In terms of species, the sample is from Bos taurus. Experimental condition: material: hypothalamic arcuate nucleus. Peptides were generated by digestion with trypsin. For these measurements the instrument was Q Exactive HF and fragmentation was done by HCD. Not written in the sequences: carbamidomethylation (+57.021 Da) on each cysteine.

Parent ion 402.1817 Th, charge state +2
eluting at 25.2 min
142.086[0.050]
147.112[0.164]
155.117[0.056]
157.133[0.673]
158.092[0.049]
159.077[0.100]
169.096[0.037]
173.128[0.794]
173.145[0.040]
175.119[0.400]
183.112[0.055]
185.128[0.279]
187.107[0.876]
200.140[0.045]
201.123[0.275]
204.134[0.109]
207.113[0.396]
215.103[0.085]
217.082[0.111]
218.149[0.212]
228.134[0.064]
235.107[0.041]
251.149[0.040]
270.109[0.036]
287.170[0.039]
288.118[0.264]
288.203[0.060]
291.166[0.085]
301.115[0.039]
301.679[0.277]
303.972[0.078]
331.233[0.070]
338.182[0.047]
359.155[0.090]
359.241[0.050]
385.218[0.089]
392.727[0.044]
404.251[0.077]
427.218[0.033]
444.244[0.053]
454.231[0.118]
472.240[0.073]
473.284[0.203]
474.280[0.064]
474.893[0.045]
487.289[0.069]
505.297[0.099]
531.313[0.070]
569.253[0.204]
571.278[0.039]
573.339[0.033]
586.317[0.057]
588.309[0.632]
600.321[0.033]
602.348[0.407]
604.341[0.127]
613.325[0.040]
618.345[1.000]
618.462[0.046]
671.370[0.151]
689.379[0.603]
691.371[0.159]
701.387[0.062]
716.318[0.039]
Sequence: SFDYSGK 0.99
Molecular formula: C36H50N8O13
Share of listed intensity explained: 19%
Backbone bonds with an ion: 6 of 6
Protein match: 4'-phosphopantetheine phosphatase (PANK4, F1MLD0)
Residues: 63-69
Organism: Bos taurus
Neutral mass: 802.349 Da
Order not fixed by the main ion series: none
Peak assignments:
| m/z | ion |
|---|---|
| 147.112 | y(1) |
| 187.107 | y(2)-NH3 |
| 204.134 | y(2) |
| 207.113 | a(2) |
| 235.107 | b(2) |
| 291.166 | y(3) |
| 454.231 | y(4) |
| 569.253 | y(5) |
| 716.318 | y(6) |